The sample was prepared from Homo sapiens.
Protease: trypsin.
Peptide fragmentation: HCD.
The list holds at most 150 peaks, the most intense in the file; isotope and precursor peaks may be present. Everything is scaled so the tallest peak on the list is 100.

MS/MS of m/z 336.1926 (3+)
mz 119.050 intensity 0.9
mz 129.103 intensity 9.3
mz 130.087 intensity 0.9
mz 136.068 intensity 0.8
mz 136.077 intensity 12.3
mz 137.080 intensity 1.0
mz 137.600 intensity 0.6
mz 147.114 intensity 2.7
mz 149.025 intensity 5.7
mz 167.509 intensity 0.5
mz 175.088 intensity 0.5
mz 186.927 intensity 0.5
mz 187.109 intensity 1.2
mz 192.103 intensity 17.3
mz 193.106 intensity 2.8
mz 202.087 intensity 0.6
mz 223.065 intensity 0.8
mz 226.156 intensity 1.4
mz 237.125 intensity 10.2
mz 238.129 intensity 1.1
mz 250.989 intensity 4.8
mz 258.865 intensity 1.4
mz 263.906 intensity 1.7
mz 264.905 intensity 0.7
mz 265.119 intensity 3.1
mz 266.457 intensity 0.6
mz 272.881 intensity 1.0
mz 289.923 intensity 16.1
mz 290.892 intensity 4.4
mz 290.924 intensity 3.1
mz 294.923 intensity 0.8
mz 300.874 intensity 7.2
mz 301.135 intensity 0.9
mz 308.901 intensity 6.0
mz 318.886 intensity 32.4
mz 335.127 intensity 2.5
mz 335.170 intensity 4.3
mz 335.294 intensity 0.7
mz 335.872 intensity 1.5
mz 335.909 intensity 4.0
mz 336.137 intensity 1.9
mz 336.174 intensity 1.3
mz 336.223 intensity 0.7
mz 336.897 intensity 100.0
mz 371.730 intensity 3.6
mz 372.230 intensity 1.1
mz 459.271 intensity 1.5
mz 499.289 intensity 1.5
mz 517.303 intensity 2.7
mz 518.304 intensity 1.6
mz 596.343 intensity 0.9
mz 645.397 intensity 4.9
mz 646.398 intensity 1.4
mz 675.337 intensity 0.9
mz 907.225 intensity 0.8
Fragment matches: {"147.11": "y1", "517.30": "y4", "645.40": "y5", "371.73": "y6++", "265.12": "b2", "129.10": "y1-H2O", "130.09": "y1-NH3", "499.29": "y4-H2O", "237.13": "a2", "596.34": "internal PKEQL", "136.08": "imm(Y)", "137.08": "imm(Y) 13C", "238.13": "a2 13C", "372.23": "y6++ 13C", "518.30": "y4 13C", "646.40": "y5 13C"}
Candidate peptides:
- YTPKEQLK 99%
Mods: none
Formula: C46H75N11O14
Monoisotopic mass: 1005.5495 Da
Precursor error: +6.4 ppm
Share of listed intensity explained: 20%
Observed mass: 1005.556 Da
Residues whose order the peaks leave open: Y1-T2, E5-L7